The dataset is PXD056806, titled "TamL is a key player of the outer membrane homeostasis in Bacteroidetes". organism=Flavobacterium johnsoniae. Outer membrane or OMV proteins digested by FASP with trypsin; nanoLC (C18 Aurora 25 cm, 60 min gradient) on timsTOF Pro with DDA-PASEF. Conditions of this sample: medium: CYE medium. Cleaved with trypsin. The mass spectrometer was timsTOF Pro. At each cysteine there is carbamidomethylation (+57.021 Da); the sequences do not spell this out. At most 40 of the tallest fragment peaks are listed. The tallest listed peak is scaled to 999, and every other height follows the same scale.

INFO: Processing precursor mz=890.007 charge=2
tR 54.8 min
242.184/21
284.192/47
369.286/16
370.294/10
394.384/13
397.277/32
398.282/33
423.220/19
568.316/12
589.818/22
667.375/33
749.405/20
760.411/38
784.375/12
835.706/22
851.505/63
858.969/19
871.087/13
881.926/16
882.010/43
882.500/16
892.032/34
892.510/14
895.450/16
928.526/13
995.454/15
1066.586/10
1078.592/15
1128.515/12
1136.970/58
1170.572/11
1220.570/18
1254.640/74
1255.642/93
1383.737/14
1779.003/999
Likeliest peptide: ALVLKPNDPETLNNLK
Certainty: high
Not ruled out: none close
Mods: none; Chemical formula: C79H135N21O25
Labelled peaks:
242.184/21 (?)
284.192/47 (b3)
369.286/16 (a4)
370.294/10 (?)
394.384/13 (?)
397.277/32 (b4)
398.282/33 (?)
423.220/19 (?)
568.316/12 (?)
589.818/22 (b11^2)
667.375/33 (?)
749.405/20 (?)
760.411/38 (b14^2)
784.375/12 (?)
835.706/22 (?)
851.505/63 (b8)
858.969/19 (?)
871.087/13 (?)
881.926/16 (?)
882.010/43 (?)
882.500/16 (?)
892.032/34 (?)
892.510/14 (?)
895.450/16 (?)
928.526/13 (y8)
995.454/15 (?)
1066.586/10 (?)
1078.592/15 (?)
1128.515/12 (?)
1136.970/58 (?)
1170.572/11 (?)
1220.570/18 (?)
1254.640/74 (y11)
1255.642/93 (y11 M+1)
1383.737/14 (?)
1779.003/999 (prec)